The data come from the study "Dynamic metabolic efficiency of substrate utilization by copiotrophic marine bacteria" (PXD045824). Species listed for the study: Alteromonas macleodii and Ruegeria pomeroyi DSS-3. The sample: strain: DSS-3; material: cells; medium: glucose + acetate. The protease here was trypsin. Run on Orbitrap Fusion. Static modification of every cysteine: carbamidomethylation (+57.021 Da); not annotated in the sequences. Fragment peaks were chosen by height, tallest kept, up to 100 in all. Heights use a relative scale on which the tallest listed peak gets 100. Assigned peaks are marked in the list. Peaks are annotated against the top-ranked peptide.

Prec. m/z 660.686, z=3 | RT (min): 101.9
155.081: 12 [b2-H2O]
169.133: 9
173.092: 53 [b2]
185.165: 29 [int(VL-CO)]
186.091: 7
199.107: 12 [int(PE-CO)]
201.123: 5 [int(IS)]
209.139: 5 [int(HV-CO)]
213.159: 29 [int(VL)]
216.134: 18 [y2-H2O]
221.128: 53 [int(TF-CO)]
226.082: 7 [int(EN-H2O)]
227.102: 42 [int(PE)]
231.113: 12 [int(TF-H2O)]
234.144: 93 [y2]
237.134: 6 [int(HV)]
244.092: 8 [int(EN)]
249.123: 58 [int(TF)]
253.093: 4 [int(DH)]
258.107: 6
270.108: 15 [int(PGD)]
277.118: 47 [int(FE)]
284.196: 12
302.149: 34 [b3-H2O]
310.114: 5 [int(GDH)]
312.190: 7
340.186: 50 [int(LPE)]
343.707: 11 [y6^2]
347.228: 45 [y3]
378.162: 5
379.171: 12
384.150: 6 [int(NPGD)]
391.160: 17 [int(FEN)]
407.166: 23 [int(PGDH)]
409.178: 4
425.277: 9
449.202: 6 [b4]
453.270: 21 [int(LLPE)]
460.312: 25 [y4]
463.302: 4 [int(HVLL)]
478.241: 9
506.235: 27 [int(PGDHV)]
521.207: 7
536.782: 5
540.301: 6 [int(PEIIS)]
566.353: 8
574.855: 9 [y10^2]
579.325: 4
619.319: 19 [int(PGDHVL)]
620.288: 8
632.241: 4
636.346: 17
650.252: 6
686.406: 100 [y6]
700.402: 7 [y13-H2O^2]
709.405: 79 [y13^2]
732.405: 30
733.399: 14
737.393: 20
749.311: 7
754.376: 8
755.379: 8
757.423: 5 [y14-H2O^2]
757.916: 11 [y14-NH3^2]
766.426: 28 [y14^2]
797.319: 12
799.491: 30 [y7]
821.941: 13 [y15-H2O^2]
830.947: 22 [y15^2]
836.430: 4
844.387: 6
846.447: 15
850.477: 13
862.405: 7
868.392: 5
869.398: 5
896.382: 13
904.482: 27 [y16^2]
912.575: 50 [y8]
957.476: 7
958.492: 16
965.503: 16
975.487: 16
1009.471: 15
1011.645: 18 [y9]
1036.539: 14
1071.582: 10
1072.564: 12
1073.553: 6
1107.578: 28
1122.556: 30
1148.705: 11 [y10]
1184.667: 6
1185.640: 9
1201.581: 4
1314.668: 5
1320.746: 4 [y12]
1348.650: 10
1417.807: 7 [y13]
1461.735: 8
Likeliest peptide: ATFENPGDHVLLPEIISK
Confidence in the match: confident, 99%
Mods: none
Matched intensity: 70%
Cleavages seen: 13 of 17
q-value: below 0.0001
Source protein: Glutamate/glutamine/aspartate/asparagine ABC transporter, periplasmic substrate-binding protein (SPO0519, Q5LW24)
Taxon: Ruegeria pomeroyi
Observed mass: 1979.036 Da
Residues whose order the peaks leave open: A1-T2, G7-D8, P13-E14, S17-K18